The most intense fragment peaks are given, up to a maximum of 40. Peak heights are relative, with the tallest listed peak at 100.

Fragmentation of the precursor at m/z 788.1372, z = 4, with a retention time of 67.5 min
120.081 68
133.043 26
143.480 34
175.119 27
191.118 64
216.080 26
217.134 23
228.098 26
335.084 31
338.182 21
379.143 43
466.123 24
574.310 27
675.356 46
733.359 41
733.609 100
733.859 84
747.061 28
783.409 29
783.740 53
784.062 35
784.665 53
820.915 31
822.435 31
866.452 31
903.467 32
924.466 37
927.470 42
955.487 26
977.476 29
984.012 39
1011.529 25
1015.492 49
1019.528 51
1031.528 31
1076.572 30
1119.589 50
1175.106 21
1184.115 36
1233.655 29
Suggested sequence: [+28.0313]-AFC[+57.0215]M[+15.9949]MVQSLAINVHDLMLQDITHVYR - 0.20; else [+28.0313]-AFC[+57.0215]MM[+15.9949]VQSLAINVHDLMLQDITHVYR - 0.20
Peak annotations for the first candidate:
mz,ion
120.081,immonium F
133.043,immonium C(cam)
175.119,y1+
338.182,y2+
574.310,y4+
675.356,y5+
820.915,y13++
822.435,y21+++
903.467,y7+
927.470,y15++
984.012,y16++
1019.528,y17++
1031.528,y8+
1119.589,y19++
1175.106,y20-NH3++

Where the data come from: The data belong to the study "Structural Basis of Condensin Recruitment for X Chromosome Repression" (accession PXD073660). Taxon: Caenorhabditis elegans. Conditions of this sample: treatment: BS3 cross-linking; dose: 0.5 mM BS3; extract: in-gel trypsin digest of cross-linked bands. For digestion, trypsin was used. Spectrometer: Orbitrap Ascend.